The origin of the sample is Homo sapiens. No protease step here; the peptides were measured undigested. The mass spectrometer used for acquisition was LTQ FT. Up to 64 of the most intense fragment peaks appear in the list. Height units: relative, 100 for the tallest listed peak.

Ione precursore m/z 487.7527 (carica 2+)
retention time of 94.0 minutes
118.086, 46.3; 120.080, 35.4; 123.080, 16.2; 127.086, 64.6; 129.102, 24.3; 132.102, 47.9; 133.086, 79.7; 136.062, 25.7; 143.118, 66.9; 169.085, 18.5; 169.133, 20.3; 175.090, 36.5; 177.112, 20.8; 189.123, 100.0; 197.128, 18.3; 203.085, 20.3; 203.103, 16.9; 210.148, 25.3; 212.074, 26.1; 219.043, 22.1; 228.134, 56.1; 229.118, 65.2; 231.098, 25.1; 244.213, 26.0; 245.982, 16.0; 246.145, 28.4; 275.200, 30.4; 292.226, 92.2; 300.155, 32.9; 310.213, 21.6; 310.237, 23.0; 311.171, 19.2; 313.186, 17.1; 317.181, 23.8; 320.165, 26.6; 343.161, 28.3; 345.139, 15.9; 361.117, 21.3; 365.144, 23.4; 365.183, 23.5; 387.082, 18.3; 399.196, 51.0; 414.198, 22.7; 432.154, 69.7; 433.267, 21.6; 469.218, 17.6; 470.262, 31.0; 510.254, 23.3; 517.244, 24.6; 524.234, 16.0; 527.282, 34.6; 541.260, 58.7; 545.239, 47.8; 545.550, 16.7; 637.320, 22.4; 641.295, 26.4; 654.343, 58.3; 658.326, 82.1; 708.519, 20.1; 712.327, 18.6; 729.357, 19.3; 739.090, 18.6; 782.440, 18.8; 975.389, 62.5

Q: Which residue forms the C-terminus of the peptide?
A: Valine (V).

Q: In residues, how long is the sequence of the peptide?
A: Residues: 9.

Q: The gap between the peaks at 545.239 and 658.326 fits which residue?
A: The two peaks differ by 113.087; this matches leucine or isoleucine (L/I), residue mass 113.084.

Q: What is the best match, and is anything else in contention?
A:
#1 AMNDILAQV 99%

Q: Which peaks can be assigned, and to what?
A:
ion	m/z
y1	118.086
a2	175.090
b2	203.085
y2-H2O	228.134
y2-NH3	229.118
y2	246.145
y3-NH3	300.155
internal LAQ	313.186
y3	317.181
internal NDI	343.161
internal MND	361.117
b4	432.154
a5	517.244
b5	545.239
b6-NH3	641.295
b6	658.326
b7-NH3	712.327
b7	729.357
Likely co-fragmented peptide: TENPVIMGL/2 at m/z 487.25, with y1 132.102, y2 189.123, b2 231.098, y3 320.165, b3 345.139, b5 541.260, b6 654.343